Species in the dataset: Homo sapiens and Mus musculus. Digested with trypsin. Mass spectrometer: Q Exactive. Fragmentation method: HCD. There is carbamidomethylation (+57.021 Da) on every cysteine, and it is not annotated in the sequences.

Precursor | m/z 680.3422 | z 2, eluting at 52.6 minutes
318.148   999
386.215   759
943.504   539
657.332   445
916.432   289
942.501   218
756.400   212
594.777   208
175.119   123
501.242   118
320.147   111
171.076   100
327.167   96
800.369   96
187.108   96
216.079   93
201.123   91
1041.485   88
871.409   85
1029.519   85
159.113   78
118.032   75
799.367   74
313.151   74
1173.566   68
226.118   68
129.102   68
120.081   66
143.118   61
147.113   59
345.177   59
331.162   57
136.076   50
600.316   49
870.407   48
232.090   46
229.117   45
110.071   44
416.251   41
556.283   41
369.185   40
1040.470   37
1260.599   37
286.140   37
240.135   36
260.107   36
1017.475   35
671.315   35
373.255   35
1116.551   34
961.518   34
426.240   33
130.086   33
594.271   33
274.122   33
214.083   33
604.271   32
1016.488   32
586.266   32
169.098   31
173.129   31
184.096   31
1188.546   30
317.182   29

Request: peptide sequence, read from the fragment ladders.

In neutral form, the 2+ precursor at m/z 680.3422 has a mass of 1358.670 Da.

In the y series, reading runs from the C-terminus and begins at water plus a proton (19.018):
y1 175.119: +156.101 = R
y3 386.215: +211.096 = possibly N + P (order not shown)
y4 501.242: +115.027 = D
y5 600.316: +99.074 = V
y6 657.332: +57.016 = G
y7 756.400: +99.068 = V
y8 916.432: +160.032 = C(+57.02)
y9 1029.519: +113.087 = L/I
y10 1116.551: +87.032 = S
y11 1173.566: +57.015 = G
y12 1260.599: +87.033 = S
Taking the last y ion from MH+ leaves 99.08 = V

b series (read from the N-terminus; start 1.007, a proton):
b2 187.108: +186.101 = possibly S + V (order not shown)
b4 331.162: +144.054 = possibly G + S (order not shown)
b6 604.271: +273.109 = possibly C(+57.02) + L/I, or S + W (order not shown)

Reading, N- to C-terminus: VSGSLCVGVD<gap 211.096>R (unresolved stretches are given as masses). Each L may be isoleucine.

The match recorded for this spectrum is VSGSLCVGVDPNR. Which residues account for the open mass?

The gap of 211.096 is PN, calculated 211.096.
The whole peptide comes to 1358.661 Da, against 1358.670 measured.

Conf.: 90%
Peak labels: 159.113 [a2]; 169.098 [b2-H2O]; 173.129 [internal-SL-CO]; 175.119 [y1]; 187.108 [b2]; 201.123 [internal-SL]; 226.118 [b3-H2O]; 260.107 [internal-CV]; 274.122 [internal-LC]; 313.151 [b4-H2O]; 331.162 [b4]; 345.177 [internal-SGSL]; 369.185 [y3-NH3]; 386.215 [y3]; 426.240 [b5-H2O]; 501.242 [y4]; 586.266 [b6-H2O]; 600.316 [y5]; 604.271 [b6]; 657.332 [y6]; 756.400 [y7]; 916.432 [y8]; 1029.519 [y9]; 1116.551 [y10]; 1173.566 [y11]; 1260.599 [y12]